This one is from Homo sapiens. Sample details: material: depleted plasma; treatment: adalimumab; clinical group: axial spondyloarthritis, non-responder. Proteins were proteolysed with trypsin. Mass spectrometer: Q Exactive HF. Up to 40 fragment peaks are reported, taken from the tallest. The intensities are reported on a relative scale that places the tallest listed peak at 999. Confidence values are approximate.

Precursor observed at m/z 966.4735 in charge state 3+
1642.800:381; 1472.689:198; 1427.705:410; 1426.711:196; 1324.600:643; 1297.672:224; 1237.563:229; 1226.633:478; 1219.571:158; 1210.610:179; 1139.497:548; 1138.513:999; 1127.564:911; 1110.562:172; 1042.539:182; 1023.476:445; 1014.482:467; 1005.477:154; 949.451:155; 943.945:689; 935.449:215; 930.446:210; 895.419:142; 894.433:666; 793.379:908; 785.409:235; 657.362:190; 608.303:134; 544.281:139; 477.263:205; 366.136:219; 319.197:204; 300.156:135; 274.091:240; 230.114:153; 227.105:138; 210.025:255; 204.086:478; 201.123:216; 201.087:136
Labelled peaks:
ion	m/z
int(AE)	201.087
y2-NH3+	201.123
b2+	227.105
int(EGL)	300.156
y3+	319.197
y5+	477.263
b5+	544.281
y6+	608.303
b6+	657.362
b7+	785.409
y8+	793.379
y9+	894.433
y10-H2O+	1005.477
b9+	1014.482
y10+	1023.476
b10-NH3+	1110.562
b10+	1127.564
y11+	1138.513
y12-H2O+	1219.571
b11+	1226.633
y12+	1237.563
b12+	1297.672
y13+	1324.600
b13+	1426.711
b15-H2O+	1642.800
Candidate peptides:
1. PEGLFLQDNIVAEFSVDETGQMSATAK 99%
Share of listed intensity explained: 67%
Bond coverage: 18 of 26
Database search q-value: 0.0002
Source protein: Retinol-binding protein 4 (RBP4, P02753)
Organism: Homo sapiens
Precursor neutral mass: 2896.399 Da